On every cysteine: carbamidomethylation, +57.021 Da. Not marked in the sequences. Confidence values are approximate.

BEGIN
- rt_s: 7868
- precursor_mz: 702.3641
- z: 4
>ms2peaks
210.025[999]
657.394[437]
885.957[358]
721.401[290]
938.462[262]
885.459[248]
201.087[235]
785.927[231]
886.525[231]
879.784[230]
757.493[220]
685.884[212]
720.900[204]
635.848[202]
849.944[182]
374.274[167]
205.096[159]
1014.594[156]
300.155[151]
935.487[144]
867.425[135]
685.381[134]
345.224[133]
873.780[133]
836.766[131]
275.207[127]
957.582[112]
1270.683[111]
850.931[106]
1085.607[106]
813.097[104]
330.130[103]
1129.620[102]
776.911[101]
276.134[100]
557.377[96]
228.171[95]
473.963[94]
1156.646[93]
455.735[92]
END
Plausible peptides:
#1 GIEAFEKYVAEEAVNANWKPADVKK (prob. 0.99)
Modified residues: none | Calculated monoisotopic mass: 2805.4337 Da | Mass error: -2.3 ppm | Share of listed intensity explained: 46% | Precursor neutral mass: 2805.427 Da | Residues whose order the peaks leave open: G1-E3, A4-Y8, N17-K19, P20-D22
Matched peaks: 275.207 is y(2) | 300.155 is b(3) | 330.130 is int. AEE | 374.274 is y(3) | 635.848 is y(11)²⁺ | 657.394 is y(6) | 685.381 is y(12)²⁺ | 685.884 is y(12)²⁺ isotope | 720.900 is y(13)²⁺ | 721.401 is y(13)²⁺ isotope | 776.911 is y(14)-NH3²⁺ | 849.944 is y(15)²⁺ | 885.459 is y(16)²⁺ | 885.957 is y(16)²⁺ isotope | 938.462 is b(8) | 1085.607 is y(9) | 1156.646 is y(10) | 1270.683 is y(11)

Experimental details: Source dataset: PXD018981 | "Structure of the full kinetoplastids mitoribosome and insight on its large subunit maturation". Species listed for the study: Leishmania tarentolae and Trypanosoma cruzi cruzi. Proteolysis: trypsin. Tandem mass spectra were obtained on Q Exactive.